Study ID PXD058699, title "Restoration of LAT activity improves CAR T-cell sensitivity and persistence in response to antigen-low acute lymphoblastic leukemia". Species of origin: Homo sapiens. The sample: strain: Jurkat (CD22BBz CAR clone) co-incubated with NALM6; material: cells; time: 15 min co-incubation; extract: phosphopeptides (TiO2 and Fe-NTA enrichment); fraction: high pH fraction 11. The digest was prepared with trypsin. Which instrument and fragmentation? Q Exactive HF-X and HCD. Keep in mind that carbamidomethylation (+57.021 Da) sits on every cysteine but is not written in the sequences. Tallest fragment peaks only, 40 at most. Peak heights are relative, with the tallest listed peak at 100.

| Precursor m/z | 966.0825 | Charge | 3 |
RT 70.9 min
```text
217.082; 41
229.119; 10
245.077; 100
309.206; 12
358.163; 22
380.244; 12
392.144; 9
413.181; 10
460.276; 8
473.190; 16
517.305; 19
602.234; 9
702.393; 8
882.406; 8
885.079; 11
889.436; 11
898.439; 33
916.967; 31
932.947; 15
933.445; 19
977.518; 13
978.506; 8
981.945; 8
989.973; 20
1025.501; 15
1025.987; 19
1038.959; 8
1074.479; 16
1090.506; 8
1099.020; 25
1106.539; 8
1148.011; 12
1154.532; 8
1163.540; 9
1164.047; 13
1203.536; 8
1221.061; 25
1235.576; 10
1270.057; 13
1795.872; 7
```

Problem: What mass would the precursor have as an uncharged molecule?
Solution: Taking the proton mass 1.00728 off the m/z and then multiplying by 3 gives 2895.226 Da.

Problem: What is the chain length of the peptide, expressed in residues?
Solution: 25 residues in total.

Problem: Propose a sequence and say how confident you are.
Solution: {"DEIDEFANS(ph)PSEDK(+4)EESMEIHATGK(+4)": "98%"}

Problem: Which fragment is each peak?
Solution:
217.08	a2
229.12	internal-ID
245.08	b2
309.21	y3
358.16	b3
380.24	y4
392.14	internal-DEF
473.19	b4
517.31	y5
602.23	b5
889.44	y16-18^2
898.44	y16^2
932.95	y17-98^2
933.45	y17-98^2 isotope
977.52	y9
981.95	y17^2
989.97	y18-98^2
1025.50	y19-98^2
1038.96	y18^2
1074.48	y19^2
1099.02	y20-98^2
1106.54	y10
1148.01	y20^2
1163.54	y21-98^2
1164.05	y21-98^2 isotope
1203.54	y21-18^2
1221.06	y22-98^2
1270.06	y22^2
1795.87	y16

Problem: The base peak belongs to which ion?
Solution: That's b2 at m/z 245.077, in other words the first 2 residues (DE), charge 1+.

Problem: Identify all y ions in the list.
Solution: y3, y4, y5, y9, y10, y16, y17, y18, y19, y20 and y22.